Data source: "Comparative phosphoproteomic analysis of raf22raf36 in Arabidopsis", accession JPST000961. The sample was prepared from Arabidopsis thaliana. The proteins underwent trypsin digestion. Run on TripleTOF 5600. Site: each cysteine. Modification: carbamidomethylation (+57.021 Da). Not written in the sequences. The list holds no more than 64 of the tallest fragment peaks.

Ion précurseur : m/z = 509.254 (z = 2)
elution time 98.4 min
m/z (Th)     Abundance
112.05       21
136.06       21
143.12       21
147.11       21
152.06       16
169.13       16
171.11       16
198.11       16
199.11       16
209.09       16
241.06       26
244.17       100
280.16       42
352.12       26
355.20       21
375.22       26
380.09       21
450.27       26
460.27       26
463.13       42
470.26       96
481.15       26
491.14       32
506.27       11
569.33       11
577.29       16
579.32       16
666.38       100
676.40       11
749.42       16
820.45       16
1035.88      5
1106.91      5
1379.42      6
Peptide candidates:
- VAT[Phospho]PVPEPK: 99%
Molecular formula: C43H73N10O16P; Cleavages seen: 6 of 8; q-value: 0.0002
Identified fragments: a2 (143.12), y1 (147.11), b2 (171.11), y2 (244.17), b3 (352.12), y3-H2O (355.20), y7-H3PO4++ (375.22), b5-H3PO4 (450.27), parent-H3PO4++ (460.27), y4 (470.26), y5 (569.33), y6 (666.38), y7-H3PO4 (749.42), y8-H3PO4 (820.45)